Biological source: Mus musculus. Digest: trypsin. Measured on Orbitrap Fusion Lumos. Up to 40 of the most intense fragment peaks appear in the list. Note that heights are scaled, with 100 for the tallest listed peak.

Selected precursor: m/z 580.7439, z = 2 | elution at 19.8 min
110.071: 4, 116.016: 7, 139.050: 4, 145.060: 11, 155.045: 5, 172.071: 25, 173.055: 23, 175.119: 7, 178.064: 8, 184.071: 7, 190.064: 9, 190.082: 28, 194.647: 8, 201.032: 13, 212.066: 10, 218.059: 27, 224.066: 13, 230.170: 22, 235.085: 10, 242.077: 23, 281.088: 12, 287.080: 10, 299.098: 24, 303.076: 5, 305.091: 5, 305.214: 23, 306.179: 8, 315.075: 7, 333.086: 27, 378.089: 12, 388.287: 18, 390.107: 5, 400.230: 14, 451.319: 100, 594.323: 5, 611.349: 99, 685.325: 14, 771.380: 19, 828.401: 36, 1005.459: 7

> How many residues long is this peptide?
Number of residues: 7.

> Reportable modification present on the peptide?
Yes (carbamidomethylation on C3, carbamidomethylation on C5, carbamidomethylation on C6 and a TMTpro tag on K7).

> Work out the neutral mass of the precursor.
1159.473 Da, found by subtracting 1.00728 from the m/z and multiplying the difference by 2.

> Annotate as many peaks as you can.
y1 +K(+304.21) 451.319 | y2 +C(+57.02) 611.349 | y3 +C(+57.02) 771.380 | y4 +G 828.401 | b2 +DG 173.055 | b3 +C(+57.02) 333.086 | b4 +G 390.107 | y2-NH3 594.323 | b2-H2O 155.045 | b3-H2O 315.075 | a2 145.060 | a3 305.091 | internal GC(+57.02)-CO 190.064 | internal GC(+57.02) 218.059 | internal C(+57.02)GC(+57.02) 378.089 | whole tag 305.214

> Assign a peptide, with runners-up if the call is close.
DGC(+57.02)GC(+57.02)C(+57.02)K(+304.21), 98%

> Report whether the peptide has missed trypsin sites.
Count: 0.

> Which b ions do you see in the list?
b2, b3 and b4.

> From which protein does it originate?
Cellular communication network factor 6 (Ccn6, D3Z5L9), residues 70 to 76; it is shared, with other genes numbering 1.